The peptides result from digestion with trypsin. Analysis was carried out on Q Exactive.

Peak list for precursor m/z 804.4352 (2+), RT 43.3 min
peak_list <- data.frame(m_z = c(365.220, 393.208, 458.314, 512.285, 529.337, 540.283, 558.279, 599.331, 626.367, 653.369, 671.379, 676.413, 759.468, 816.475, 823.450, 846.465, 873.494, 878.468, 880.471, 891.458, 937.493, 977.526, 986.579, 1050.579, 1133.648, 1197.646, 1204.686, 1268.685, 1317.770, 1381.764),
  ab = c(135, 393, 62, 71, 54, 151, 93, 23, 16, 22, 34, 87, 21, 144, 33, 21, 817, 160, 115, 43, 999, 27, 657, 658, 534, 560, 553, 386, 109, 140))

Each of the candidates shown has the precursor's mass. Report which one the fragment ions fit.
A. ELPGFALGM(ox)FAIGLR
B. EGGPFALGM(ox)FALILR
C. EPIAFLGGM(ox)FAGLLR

(C)
Counting the matched b and y ions gives 6 for A, 0 for B and 11 for C.

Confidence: 0.99
Assigned peaks: 458.314: y4 | 676.413: y6 | 823.450: y7 | 880.471: y8 | 937.493: y9 | 1050.579: y10 | 1197.646: y11 | 599.331: y11^2+ | 1268.685: y12 | 1381.764: y13 | 671.379: b6 | 816.475: y8-64 | 873.494: y9-64 | 986.579: y10-64 | 1133.648: y11-64 | 1204.686: y12-64 | 1317.770: y13-64 | 393.208: b4-18 | 540.283: b5-18 | 653.369: b6-18